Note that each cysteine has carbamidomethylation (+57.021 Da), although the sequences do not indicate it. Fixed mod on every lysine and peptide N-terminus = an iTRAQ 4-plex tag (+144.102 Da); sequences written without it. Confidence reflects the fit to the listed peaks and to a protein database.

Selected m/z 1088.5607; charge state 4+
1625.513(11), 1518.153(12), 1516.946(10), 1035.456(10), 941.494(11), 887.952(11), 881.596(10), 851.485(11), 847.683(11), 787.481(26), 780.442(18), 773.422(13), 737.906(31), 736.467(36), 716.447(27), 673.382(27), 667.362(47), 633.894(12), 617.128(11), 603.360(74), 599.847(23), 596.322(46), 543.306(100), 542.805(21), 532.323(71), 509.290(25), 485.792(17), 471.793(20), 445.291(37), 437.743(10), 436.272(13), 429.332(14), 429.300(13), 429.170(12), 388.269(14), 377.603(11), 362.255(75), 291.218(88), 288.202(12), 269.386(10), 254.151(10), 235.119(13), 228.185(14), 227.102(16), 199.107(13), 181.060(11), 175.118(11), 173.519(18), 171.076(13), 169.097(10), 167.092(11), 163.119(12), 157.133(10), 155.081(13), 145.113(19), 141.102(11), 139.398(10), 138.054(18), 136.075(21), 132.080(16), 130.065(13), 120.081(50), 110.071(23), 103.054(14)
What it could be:
1) YGVKPHDIFEANDLFENTNHTQVQSTLLALASM(ox)AK	90%
Mods: oxidation on M33
Chemical formula: C185[13C]9H304N49[15N]3O59S
Mass error: -4.2 ppm
Matched intensity: 66%
Organism: Homo sapiens
Interpreted peaks:
imm H	110.071
imm F	120.081
imm Y	136.075
PH internal	235.119
y1	291.218
y2	362.255
GVK internal	429.300
a3	436.272
y3-CH4SO	445.291
b6 2+	485.792
y3	509.290
y4-CH4SO	532.323
b7 2+	543.306
y4	596.322
b8 2+	599.847
y5-CH4SO	603.360
y5	667.362
b9 2+	673.382
y6-CH4SO	716.447
b4	736.467
b10 2+	737.906
b11 2+	773.422
y6	780.442
y7-CH4SO	787.481
y7	851.485
b13 2+	887.952

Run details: Species: Homo sapiens. Experimental condition: material: brain vessel tissue; groups in itraq mix: control and three intracranial aneurysm subgroups (pooled). The proteins were cleaved with trypsin. Instrument and fragmentation method: LTQ Orbitrap, HCD.